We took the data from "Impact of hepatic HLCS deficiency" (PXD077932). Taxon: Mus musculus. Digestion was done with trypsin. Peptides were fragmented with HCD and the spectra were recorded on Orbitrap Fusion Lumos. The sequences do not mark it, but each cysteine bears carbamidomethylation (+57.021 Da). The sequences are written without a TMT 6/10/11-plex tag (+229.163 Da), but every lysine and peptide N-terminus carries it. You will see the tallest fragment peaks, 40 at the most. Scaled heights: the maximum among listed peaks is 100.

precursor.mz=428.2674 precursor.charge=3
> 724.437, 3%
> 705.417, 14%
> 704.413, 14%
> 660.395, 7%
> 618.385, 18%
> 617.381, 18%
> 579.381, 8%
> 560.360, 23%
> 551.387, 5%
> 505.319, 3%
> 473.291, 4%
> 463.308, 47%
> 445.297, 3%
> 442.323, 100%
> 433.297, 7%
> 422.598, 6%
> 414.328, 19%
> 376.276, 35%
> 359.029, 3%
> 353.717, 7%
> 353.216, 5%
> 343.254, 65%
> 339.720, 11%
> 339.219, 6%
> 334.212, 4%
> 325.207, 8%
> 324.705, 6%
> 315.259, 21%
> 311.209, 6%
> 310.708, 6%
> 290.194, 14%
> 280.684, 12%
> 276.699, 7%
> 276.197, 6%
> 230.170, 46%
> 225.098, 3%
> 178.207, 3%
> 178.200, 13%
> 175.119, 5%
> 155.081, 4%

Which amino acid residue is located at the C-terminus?
The residue is lysine (K).

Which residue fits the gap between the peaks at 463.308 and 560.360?
Taking the difference yields 97.052, in agreement with proline (P), residue mass 97.053.

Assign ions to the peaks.
376.276 = y1 +K, 463.308 = y2 +S, 560.360 = y3 +P, 280.684 = y3++, 617.381 = y4 +G, 704.413 = y5 +S, 343.254 = b1 +L, 442.323 = b2 +V, 579.381 = b3 +H, 290.194 = b3++, 445.297 = y2-H2O, 324.705 = b4-H2O++, 353.216 = b5-H2O++, 315.259 = a1, 414.328 = a2, 551.387 = a3, 155.081 = internal-GP, 225.098 = internal-HS, 230.170 = intact tag

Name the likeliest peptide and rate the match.
#1 LVHSGPSK - 0.99

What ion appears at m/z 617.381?
At m/z 617.381: y4, corresponding to the last 4 residues (GPSK), charge 1+.

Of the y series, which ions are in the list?
y1, y2, y3, y4 and y5.

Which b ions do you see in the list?
b1, b2 and b3.

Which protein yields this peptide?
Alpha-1-syntrophin (Snta1, Q61234), residues 346 to 353.